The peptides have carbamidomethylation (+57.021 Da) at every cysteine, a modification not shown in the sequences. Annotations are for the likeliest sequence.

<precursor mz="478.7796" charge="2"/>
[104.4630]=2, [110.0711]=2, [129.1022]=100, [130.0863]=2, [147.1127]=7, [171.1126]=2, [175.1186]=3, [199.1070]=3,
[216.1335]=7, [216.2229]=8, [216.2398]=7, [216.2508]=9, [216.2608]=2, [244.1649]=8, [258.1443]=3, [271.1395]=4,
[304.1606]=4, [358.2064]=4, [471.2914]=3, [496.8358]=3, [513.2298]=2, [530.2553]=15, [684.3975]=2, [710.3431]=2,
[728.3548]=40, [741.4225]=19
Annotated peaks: {"y1+": 147.11, "y2+": 244.16, "y3+": 358.21, "y4+": 471.29, "y6+": 684.40, "y7+": 741.42, "b2+": 216.13, "y1-H2O+": 129.10, "y1-NH3+": 130.09, "b2-NH3+": 199.11, "int(GNV)": 271.14}
Candidate sequences: {"SKGNVINPK": "99%"}
PTMs: none
Elemental formula: C41H73N13O13
Precursor mass error: -0.5 ppm
Bond coverage: 6 of 8
Protein: Methionine--tRNA ligase (metG, B9L5J8)
Position in protein: 306-314

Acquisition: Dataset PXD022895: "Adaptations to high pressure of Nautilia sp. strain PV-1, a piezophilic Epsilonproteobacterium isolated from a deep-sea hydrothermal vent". In terms of species, the sample is from Nautilia sp. PV-1. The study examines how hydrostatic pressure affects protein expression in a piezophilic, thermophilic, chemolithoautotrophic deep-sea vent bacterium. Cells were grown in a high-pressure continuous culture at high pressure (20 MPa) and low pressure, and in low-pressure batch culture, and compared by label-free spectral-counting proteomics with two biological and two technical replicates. The sample: strain: PV-1; material: cells; genome: NZ_CP026530. For digestion, trypsin was used. MS instrument: Q Exactive HF.